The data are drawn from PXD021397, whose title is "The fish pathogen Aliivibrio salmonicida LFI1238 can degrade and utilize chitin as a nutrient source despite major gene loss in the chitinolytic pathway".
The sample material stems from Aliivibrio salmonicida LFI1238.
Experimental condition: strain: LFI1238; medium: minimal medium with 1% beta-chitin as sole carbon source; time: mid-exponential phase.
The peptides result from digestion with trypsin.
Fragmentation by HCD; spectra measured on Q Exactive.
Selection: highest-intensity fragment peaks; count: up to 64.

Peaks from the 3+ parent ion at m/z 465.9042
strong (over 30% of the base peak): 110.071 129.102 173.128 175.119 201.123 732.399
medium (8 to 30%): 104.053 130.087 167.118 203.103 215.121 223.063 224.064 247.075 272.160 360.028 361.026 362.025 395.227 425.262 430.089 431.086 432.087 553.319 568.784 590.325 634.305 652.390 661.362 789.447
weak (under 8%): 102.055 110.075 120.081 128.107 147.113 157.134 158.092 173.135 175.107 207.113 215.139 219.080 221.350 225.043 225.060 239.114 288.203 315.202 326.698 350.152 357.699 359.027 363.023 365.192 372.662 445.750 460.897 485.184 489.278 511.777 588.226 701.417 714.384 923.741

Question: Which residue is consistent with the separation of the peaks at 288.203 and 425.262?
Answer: Observed difference: 137.059. Matching residue: histidine (H). Residue mass: 137.059.

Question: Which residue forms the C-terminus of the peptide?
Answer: R = arginine.

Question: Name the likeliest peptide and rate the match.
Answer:
1) KMDMTHVQHLR [0.99]

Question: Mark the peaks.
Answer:
y1: 175.119
y2: 288.203
y3: 425.262
y4: 553.319
y5: 652.390
y5++: 326.698
y6: 789.447
y6++: 395.227
y7++: 445.750
y9++: 568.784
y10++: 634.305
b6++: 372.662
y1-NH3: 158.092
internal-HVQ: 365.192
internal-DMTH: 485.184
immonium M: 104.053
immonium H: 110.071

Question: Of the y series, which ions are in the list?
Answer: y1, y2, y3, y4, y5, y6, y7, y9 and y10.